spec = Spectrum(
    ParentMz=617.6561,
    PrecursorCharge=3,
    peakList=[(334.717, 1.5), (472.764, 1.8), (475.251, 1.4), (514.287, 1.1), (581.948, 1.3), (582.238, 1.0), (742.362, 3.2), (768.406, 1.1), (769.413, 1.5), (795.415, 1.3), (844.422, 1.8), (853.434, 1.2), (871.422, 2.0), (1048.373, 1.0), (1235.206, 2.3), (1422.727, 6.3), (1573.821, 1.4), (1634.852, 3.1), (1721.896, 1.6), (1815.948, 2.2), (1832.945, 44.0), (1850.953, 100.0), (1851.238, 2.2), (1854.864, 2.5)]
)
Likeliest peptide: ESVIHISK[hydroxyisobutyryl]ETLHEDK
Est. probability: 35%
Alternative assignments: nothing close
Fragment matches: 1850.95: prec; 1422.73: y11; 742.36: y6; 1634.85: y13; 871.42: y7; 844.42: b14-17^2; 1721.90: y14; 795.42: b13^2; 768.41: y12^2

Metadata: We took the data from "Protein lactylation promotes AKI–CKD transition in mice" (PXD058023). Sample organism: Mus musculus. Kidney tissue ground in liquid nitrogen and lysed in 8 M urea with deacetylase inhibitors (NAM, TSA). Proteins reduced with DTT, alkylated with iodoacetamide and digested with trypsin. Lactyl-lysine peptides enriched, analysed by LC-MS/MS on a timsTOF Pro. Conditions of this sample: material: kidney. Protein digestion was performed with trypsin. What were the spectra measured on? timsTOF Pro. Note that fragments of known charge are reported as if singly charged.